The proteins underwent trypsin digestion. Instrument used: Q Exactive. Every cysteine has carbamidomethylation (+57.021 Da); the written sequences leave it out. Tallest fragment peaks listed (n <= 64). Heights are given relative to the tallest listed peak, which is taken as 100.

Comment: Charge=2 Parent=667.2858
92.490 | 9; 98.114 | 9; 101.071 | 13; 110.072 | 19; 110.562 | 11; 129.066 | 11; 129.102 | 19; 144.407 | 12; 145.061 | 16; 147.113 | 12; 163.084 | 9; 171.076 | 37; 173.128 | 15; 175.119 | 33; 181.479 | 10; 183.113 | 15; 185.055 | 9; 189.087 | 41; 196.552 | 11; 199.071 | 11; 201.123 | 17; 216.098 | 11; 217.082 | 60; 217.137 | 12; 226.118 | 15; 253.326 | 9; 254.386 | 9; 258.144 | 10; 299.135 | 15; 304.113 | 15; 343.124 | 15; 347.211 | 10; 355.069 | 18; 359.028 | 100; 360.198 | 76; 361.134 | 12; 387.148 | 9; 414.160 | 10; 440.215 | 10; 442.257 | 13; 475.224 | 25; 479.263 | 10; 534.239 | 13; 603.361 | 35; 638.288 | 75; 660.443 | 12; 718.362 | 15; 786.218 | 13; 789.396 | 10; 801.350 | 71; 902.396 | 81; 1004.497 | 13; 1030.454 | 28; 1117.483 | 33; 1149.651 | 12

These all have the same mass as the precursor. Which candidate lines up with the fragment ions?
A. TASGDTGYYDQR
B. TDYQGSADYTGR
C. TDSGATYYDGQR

The answer is C. The b and y ion matches total 3 for A, 3 for B and 11 for C.

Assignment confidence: confident
Identified fragments: 175.119 y1 +R, 360.198 y3 +GQ, 475.224 y4 +D, 638.288 y5 +Y, 801.350 y6 +Y, 902.396 y7 +T, 1030.454 y9 +GA, 1117.483 y10 +S, 217.082 b2 +TD, 304.113 b3 +S, 361.134 b4 +G, 199.071 b2-H2O, 343.124 b4-H2O, 414.160 b5-H2O, 189.087 a2, 129.066 internal-GA, 145.061 internal-SG, 216.098 internal-SGA, 101.071 imm Q